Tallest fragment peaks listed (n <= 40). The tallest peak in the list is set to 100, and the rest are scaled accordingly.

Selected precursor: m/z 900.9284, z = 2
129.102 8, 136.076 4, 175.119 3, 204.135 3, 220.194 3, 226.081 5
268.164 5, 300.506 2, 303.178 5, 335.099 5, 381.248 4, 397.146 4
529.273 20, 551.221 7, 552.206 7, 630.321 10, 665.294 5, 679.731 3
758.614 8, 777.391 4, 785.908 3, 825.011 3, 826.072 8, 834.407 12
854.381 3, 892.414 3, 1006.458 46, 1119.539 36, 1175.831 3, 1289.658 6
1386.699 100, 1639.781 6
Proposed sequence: ENGNPGLID[+57.0215]GFTPEQR [medium, 75%]
Observed mass: 1799.842 Da
Annotated peaks: y1+ (175.119); b2-H2O+ (226.081); int(PGL) (268.164); y2+ (303.178); int(PGLI) (381.248); b4-H2O+ (397.146); y4+ (529.273); b6-H2O+ (551.221); b6-NH3+ (552.206); y5+ (630.321); b7-NH3+ (665.294); y6+ (777.391); y7+ (834.407); prec-NH3++ (892.414); y8+ (1006.458); y9+ (1119.539); y11+ (1289.658); y12+ (1386.699)

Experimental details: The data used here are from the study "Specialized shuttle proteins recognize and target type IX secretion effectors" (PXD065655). Sampled organism(s): Flavobacterium johnsoniae. Cells cross-linked with DSSO, lysed in DDM, anti-GFP agarose pull-down, short SDS-PAGE stacking, in-gel trypsin digest; nanoLC C18 50 cm, Q Exactive Plus, data-dependent top-10 HCD, label-free quantification. Sample conditions: strain: CJ1827 (streptomycin-resistant derivative of ATCC 17061); material: cell lysate; medium: Casitone Yeast Extract (CYE); extract: anti-GFP co-immunoprecipitation after DSSO cross-linking. The digesting enzyme was trypsin. Acquisition instrument: Q Exactive Plus. Charge deconvolution was applied to those fragments whose charge was readable.